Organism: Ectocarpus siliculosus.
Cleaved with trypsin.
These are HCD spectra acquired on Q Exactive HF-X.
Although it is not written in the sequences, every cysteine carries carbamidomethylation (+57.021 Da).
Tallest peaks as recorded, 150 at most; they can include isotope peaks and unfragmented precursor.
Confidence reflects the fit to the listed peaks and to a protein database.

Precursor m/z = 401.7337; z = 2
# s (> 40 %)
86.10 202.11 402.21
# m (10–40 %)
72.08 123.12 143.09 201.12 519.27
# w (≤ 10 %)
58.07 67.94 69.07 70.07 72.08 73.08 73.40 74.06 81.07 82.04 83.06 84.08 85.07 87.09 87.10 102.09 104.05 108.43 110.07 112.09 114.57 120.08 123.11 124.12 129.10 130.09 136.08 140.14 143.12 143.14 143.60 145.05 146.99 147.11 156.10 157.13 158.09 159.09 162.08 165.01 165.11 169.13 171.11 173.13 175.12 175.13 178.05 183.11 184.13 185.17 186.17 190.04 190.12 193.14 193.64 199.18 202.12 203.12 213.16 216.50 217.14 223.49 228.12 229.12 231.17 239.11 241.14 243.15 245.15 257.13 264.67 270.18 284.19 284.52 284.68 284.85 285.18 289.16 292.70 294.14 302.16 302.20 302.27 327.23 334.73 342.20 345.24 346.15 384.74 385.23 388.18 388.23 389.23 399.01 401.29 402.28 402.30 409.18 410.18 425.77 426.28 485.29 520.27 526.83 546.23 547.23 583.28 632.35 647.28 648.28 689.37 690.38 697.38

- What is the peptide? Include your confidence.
  IGIMVGGR (confidence 95%)

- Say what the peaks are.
  immonium V = 72.08, immonium V iso1 = 73.08, immonium L/I = 86.10, immonium L/I iso1 = 87.10, immonium M = 104.05, immonium R-NH3 = 112.09, a2 = 143.12, y1-NH3 = 158.09, b2 = 171.11, y1 = 175.12, y3 = 289.16, y4 = 388.23, y4 iso1 = 389.23, y5 = 519.27, y5 iso1 = 520.27, y6 = 632.35, y7 = 689.37, y7 iso1 = 690.38

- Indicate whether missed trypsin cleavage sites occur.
  Missed sites: 0.

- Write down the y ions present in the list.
  y1, y3, y4, y5, y6 and y7.

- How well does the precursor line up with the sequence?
  The theoretical value, m/z 401.7338, yields a relative error of -0.3 ppm.